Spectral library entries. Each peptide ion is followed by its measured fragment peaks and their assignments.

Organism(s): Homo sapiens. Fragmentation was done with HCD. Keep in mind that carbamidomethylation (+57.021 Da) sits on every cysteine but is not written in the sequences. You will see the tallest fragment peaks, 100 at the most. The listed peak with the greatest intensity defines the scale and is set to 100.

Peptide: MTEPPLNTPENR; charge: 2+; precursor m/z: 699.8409
120.082 1
129.103 2
160.080 4
175.120 3 y1
183.150 3 internal PL-CO
199.110 1 internal TP
205.101 4 a2
209.093 2 internal EP-H2O
211.146 2 internal PL
213.089 2
215.086 10 b2-H2O
227.103 3 internal EP
233.096 3 b2
289.163 6 y2
306.147 2
308.200 1 internal PPL
325.189 2 internal PLN
328.152 1 internal TEP
344.128 7 b3-H2O
352.199 3
369.225 3
391.236 1
422.241 1 internal PPLN
461.743 1 y8-H2O 2+
462.237 2 y8-NH3 2+
470.747 9 y8 2+
482.310 30
497.260 1
510.267 3 y9-H2O 2+
510.765 3 y9-NH3 2+
515.259 12 y4
519.274 100 y9 2+
523.290 2 internal PPLNT
616.306 8 y5
634.322 1 y11 2+
683.322 1
713.319 1 y6-NH3
730.350 10 y6
749.386 3
843.434 5 y7
844.423 2
940.487 19 y8
1020.507 2 y9-NH3
1037.540 26 y9
1148.552 1
1166.584 4 y10
1267.614 2
Est. probability: 99%

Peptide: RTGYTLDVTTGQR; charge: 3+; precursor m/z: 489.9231
116.071 5
129.103 9
130.087 5
136.076 11 immonium Y
138.066 4
145.097 4
147.113 8
157.097 4
158.093 5 b3 2+
175.120 37 y1
185.092 10
186.087 5 internal GQ
187.108 47 internal DV-CO
187.144 8
193.306 4
201.124 6 internal VT
215.104 5 internal DV
223.977 5
229.118 7 internal LD
230.076 4
272.284 5
298.143 5
360.200 60 y3
419.936 7
450.249 6 a4
461.248 68 y4
465.954 7
474.952 13
478.244 23 b4
518.269 10
526.275 11
536.263 7
551.293 9 a5
561.282 47 b5-H2O
562.292 96 y5
579.289 49 b5
661.360 25 y6
664.376 7 a6
692.374 13 b6
776.392 28 y7
807.399 100 b7
906.829 8
949.468 7
1111.206 8
1399.158 7
Est. probability: 99%